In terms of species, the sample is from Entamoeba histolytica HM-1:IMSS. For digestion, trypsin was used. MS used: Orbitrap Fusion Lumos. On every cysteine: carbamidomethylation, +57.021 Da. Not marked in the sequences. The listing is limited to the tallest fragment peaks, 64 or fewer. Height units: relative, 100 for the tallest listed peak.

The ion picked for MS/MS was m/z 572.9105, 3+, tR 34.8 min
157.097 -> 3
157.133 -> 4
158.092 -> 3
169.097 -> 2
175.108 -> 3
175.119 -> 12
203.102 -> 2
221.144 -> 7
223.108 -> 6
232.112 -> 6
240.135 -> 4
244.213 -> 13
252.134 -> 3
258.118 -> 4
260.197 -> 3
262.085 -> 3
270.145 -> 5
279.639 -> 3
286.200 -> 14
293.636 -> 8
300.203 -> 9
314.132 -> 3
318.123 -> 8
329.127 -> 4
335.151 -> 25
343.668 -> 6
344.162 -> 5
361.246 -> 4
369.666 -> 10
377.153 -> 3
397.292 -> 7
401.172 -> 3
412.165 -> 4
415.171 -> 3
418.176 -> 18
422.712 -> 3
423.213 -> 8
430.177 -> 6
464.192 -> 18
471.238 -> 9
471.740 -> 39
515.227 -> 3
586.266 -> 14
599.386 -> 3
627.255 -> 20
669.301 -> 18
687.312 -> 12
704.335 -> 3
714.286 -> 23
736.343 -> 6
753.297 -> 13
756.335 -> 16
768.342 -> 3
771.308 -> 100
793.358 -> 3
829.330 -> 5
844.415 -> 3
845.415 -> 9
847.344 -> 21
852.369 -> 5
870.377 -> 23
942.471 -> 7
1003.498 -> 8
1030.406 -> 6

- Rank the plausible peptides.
  KECPATCVGSYECR
Estimated confidence: 99%

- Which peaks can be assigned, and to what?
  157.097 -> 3 int VG
157.133 -> 4 ?
158.092 -> 3 y1-NH3
169.097 -> 2 int PA
175.108 -> 3 ?
175.119 -> 12 y1
203.102 -> 2 ?
221.144 -> 7 ?
223.108 -> 6 ?
232.112 -> 6 ?
240.135 -> 4 b2-H2O
244.213 -> 13 ?
252.134 -> 3 int PAT-H2O
258.118 -> 4 b4²⁺
260.197 -> 3 ?
262.085 -> 3 int TC
270.145 -> 5 int PAT
279.639 -> 3 ?
286.200 -> 14 ?
293.636 -> 8 b5²⁺
300.203 -> 9 ?
314.132 -> 3 y4²⁺
318.123 -> 8 y2-NH3
329.127 -> 4 int CPA
335.151 -> 25 y2
343.668 -> 6 ?
344.162 -> 5 b6²⁺
361.246 -> 4 ?
369.666 -> 10 ?
377.153 -> 3 y6-H2O²⁺
397.292 -> 7 ?
401.172 -> 3 ?
412.165 -> 4 ?
415.171 -> 3 b7-H2O²⁺
418.176 -> 18 b3
422.712 -> 3 ?
423.213 -> 8 ?
430.177 -> 6 int CPAT
464.192 -> 18 y3
471.238 -> 9 ?
471.740 -> 39 ?
515.227 -> 3 b4
586.266 -> 14 b5
599.386 -> 3 ?
627.255 -> 20 y4
669.301 -> 18 b6-H2O
687.312 -> 12 b6
704.335 -> 3 ?
714.286 -> 23 y5
736.343 -> 6 ?
753.297 -> 13 y6-H2O
756.335 -> 16 ?
768.342 -> 3 ?
771.308 -> 100 y6
793.358 -> 3 ?
829.330 -> 5 b7-H2O
844.415 -> 3 ?
845.415 -> 9 ?
847.344 -> 21 b7
852.369 -> 5 y7-H2O
870.377 -> 23 y7
942.471 -> 7 ?
1003.498 -> 8 ?
1030.406 -> 6 y8

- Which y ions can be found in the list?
  y1, y2, y3, y4, y5, y6, y7 and y8.

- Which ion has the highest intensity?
  m/z 771.308 is identified as y6, representing the last 6 residues (GSYECR), charge 1+.